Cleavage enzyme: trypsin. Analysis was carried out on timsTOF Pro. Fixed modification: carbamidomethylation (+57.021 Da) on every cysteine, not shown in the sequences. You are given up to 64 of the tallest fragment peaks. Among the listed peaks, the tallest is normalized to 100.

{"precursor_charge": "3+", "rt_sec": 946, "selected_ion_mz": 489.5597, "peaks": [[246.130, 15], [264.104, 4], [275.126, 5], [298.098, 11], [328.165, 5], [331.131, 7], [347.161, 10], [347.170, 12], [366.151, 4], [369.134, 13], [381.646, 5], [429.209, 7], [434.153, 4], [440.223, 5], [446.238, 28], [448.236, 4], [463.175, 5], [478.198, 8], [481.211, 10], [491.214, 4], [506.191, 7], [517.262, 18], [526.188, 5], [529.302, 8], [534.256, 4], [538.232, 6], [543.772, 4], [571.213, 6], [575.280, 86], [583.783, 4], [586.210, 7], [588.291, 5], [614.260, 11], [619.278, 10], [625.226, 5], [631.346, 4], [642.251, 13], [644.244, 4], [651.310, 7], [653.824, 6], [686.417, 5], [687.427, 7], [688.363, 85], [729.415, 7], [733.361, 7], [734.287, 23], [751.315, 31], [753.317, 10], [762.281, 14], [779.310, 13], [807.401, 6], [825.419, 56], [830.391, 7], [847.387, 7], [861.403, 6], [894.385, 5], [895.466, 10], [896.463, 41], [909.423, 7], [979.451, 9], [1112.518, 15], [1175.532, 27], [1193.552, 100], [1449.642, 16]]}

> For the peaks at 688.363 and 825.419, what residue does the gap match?
A difference of 137.056 is observed; it matches histidine (H), residue mass 137.059.

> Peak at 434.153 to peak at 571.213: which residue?
Gap: 137.060 | Match: histidine (H) | Residue mass: 137.059

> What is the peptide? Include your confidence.
CLCHAHLEVGDR - 99%

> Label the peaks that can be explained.
1193.552 = y10, 575.280 = y5, 688.363 = y6, 825.419 = y7, 896.463 = y8, 751.315 = a6, 446.238 = y4, 1175.532 = y10-H2O, 517.262 = y9^2, 246.130 = a2, 369.134 = CHA internal, 642.251 = b5, 779.310 = b6, 347.170 = y3, 614.260 = a5, 298.098 = CH internal, 429.209 = y4-NH3, 506.191 = CHAH internal, 653.824 = y11^2, 571.213 = b4, 440.223 = y8-NH3^2, 434.153 = b3

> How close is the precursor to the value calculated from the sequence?
Theoretical m/z 489.5591; mass error +1.2 ppm.

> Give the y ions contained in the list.
y3, y4, y5, y6, y7, y8, y9, y10 and y11.

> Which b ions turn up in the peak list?
b3, b4, b5 and b6.

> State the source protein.
WASH complex subunit 7 (XAT740_LOCUS29918, A0A815F5W1, Adineta ricciae), residues 689 to 700; it is shared, with other genes numbering 7.